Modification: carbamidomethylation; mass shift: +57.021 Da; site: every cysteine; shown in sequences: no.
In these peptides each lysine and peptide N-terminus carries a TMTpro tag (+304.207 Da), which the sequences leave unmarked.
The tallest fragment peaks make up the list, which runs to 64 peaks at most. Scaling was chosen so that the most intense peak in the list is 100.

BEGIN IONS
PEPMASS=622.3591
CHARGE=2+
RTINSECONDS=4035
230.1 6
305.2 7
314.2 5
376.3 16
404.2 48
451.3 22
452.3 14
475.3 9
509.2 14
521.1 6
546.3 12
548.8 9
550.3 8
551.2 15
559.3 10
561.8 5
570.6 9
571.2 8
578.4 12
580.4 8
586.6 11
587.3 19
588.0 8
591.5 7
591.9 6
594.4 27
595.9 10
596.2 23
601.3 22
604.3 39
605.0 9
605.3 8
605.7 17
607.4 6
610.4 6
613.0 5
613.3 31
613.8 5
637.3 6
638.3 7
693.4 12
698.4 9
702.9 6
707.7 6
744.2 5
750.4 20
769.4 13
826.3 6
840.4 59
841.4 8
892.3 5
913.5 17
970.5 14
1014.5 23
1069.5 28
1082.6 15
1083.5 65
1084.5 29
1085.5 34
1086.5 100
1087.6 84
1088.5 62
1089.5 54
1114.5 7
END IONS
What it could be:
1. VAAFGYGVR - high, 99%
Modifications: only the fixed ones | Calculated mass: 1242.7045 Da | Share of listed intensity explained: 27% | Bond coverage: 8 of 8 | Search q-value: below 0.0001 | Neutral mass: 1242.704 Da
Fragment ions: 314.2 = y3-NH3 | 376.3 = a1 | 404.2 = b1 | 475.3 = b2 | 546.3 = b3 | 551.2 = y5 | 613.3 = precursor-H2O(2+) | 693.4 = b4 | 698.4 = y6 | 750.4 = b5 | 769.4 = y7 | 840.4 = y8 | 841.4 = y8 13C | 913.5 = b6 | 970.5 = b7 | 1069.5 = b8

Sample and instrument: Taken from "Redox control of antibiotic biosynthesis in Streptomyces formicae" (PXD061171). Species sampled: Streptomyces formicae. Sample conditions: material: whole-cell biomass; medium: SFM agar; time: 5 days growth. The protein sample was treated with trypsin for digestion. Setup: Orbitrap Eclipse, CID. Fragments were measured at unit resolution, so match them within 0.5 m/z.